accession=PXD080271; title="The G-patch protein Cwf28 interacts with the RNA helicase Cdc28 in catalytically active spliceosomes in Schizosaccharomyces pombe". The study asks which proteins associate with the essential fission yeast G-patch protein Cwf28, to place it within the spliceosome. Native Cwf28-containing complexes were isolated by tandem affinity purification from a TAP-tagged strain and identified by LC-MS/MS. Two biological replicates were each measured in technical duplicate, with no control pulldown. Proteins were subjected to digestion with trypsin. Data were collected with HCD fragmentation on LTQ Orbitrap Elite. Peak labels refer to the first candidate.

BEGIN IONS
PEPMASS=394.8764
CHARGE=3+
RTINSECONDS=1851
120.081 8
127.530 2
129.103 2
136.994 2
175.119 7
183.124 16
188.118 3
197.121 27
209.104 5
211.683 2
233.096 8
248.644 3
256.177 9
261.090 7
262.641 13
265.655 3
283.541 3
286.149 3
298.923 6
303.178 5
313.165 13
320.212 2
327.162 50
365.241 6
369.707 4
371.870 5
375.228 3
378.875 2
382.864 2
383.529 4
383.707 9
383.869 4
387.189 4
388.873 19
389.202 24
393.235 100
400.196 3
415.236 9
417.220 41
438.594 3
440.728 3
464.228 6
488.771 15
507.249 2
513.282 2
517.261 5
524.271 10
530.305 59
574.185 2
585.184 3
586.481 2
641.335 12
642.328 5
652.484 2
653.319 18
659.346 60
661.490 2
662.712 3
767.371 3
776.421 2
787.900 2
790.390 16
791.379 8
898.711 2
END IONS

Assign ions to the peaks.
175.119: y1 +R, 303.178: y2 +Q, 417.220: y3 +N, 530.305: y4 +L, 265.655: y4²⁺, 659.346: y5 +E, 790.390: y6 +M, 464.228: y7²⁺ +H, 256.177: b2 +RV, 393.235: b3 +H, 197.121: b3²⁺, 524.271: b4 +M, 262.641: b4²⁺, 653.319: b5 +E, 327.162: b5²⁺, 383.707: b6²⁺ +L, 440.728: b7²⁺ +N, 286.149: y2-NH3, 400.196: y3-NH3, 513.282: y4-NH3, 641.335: y5-H2O, 642.328: y5-NH3, 387.189: y6-NH3²⁺, 120.081: b2-NH3²⁺, 375.228: b3-H2O, 188.118: b3-H2O²⁺, 507.249: b4-NH3, 365.241: a3, 388.873: p-H2O³⁺, 389.202: p-NH3³⁺, 233.096: int(ME-CO), 261.090: int(ME)

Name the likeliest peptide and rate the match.
#1 RVHMELNQR, probability 99%

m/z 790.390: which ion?
The signal at m/z 790.390 is annotated y6: the last 6 residues (MELNQR), charge 1+.

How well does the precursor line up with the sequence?
m/z calculated: 394.8769. Resulting error: -1.2 ppm.